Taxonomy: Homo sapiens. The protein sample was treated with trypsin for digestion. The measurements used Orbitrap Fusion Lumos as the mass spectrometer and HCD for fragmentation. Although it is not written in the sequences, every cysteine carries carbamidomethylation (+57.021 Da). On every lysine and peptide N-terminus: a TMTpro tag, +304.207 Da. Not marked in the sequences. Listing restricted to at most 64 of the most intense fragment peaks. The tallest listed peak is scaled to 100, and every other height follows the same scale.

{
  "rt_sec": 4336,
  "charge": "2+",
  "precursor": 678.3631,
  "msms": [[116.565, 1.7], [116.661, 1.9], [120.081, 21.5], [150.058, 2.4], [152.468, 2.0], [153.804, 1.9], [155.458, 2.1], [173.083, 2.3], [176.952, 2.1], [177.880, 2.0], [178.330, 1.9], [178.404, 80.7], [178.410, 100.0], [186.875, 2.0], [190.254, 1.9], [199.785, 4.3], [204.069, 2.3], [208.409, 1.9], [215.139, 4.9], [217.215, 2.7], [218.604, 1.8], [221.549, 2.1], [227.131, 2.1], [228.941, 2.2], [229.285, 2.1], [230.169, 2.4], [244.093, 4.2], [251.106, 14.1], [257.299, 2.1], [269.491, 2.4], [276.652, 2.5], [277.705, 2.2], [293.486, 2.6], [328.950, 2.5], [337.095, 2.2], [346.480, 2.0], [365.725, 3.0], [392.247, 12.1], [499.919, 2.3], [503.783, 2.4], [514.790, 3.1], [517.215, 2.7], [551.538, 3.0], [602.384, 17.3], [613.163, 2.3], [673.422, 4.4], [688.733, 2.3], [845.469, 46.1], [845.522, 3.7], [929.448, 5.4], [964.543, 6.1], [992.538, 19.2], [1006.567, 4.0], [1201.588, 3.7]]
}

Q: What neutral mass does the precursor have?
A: Evaluating 2 × (m/z − 1.00728) gives 1354.712 Da.

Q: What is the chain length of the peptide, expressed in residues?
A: Its length is 10 residues.

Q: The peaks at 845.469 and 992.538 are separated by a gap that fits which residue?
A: A difference of 147.069 is observed; it matches phenylalanine (F), residue mass 147.068.

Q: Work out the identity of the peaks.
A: y1 at 150.058 | y2 at 251.106 | b1 at 392.247 | b3 at 602.384 | b4 at 673.422 | b6 at 845.469 | b7 at 992.538 | a7 at 964.543 | internal AGD at 244.093 | immonium F at 120.081

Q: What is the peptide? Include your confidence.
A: SPLAGDFITM (prob. 99%)